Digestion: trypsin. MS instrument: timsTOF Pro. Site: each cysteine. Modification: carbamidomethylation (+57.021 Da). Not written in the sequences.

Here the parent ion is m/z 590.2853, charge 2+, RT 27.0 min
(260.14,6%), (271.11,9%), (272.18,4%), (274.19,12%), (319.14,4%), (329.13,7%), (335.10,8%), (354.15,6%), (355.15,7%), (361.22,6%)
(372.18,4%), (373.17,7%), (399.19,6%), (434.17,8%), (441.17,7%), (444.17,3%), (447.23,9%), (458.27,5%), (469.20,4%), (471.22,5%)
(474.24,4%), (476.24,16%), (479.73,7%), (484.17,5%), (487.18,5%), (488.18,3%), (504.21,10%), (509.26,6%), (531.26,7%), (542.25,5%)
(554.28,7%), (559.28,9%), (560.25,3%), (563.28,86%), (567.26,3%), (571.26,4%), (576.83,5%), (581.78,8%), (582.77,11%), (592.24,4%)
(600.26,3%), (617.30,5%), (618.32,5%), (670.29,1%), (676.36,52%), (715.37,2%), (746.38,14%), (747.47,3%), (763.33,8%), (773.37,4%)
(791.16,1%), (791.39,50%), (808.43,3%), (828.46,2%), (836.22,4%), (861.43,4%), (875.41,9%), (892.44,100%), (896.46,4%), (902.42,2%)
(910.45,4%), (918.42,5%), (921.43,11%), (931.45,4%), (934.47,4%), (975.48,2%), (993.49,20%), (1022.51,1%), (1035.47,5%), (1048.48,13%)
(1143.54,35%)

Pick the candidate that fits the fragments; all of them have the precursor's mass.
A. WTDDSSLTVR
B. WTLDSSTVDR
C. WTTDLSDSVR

WTTDLSDSVR, choice C. Ion types: b and y; matched: 3 for A, 2 for B and 10 for C.

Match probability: 99%
Peak annotations:
  260.14 a2
  274.19 y2
  361.22 y3
  476.24 y4
  504.21 b4
  563.28 y5
  581.78 parent-17^2
  617.30 b5
  676.36 y6
  773.37 y7-18
  791.39 y7
  875.41 y8-17
  892.44 y8
  975.48 y9-18
  993.49 y9